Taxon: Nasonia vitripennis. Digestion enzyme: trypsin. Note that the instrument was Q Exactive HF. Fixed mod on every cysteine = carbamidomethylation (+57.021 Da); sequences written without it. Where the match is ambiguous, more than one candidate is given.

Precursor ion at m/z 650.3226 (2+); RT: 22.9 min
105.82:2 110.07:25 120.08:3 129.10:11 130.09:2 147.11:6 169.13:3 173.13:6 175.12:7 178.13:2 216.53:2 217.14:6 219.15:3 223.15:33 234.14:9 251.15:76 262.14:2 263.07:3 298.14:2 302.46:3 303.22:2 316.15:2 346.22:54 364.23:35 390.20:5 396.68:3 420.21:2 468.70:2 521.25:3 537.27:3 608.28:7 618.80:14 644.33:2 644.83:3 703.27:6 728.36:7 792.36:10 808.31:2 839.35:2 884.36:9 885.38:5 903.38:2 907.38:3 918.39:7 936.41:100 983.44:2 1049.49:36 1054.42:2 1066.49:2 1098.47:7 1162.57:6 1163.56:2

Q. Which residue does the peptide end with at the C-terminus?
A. That is lysine (K).

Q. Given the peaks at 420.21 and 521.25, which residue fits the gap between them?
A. The two peaks differ by 101.04; this matches threonine (T), residue mass 101.05.

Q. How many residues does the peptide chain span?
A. Length: 12 residues.

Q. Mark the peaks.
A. 147.11 (y1 +K) | 234.14 (y2 +S) | 420.21 (y4 +GE) | 521.25 (y5 +T) | 608.28 (y6 +S) | 839.35 (y8 +CA) | 936.41 (y9 +P) | 468.70 (y9(2+)) | 1049.49 (y10 +I) | 1162.57 (y11 +L) | 251.15 (b2 +HL) | 364.23 (b3 +I) | 390.20 (b7(2+)) | 1066.49 (b10 +TGE) | 129.10 (y1-18) | 130.09 (y1-17) | 918.39 (y9-18) | 346.22 (b3-18) | 223.15 (a2) | 110.07 (immonium H)

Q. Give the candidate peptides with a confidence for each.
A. HLIPCASTGESK [99%]

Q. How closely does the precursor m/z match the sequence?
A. +1.4 ppm, based on a calculated m/z of 650.3217.

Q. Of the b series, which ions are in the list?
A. b2, b3, b7 and b10.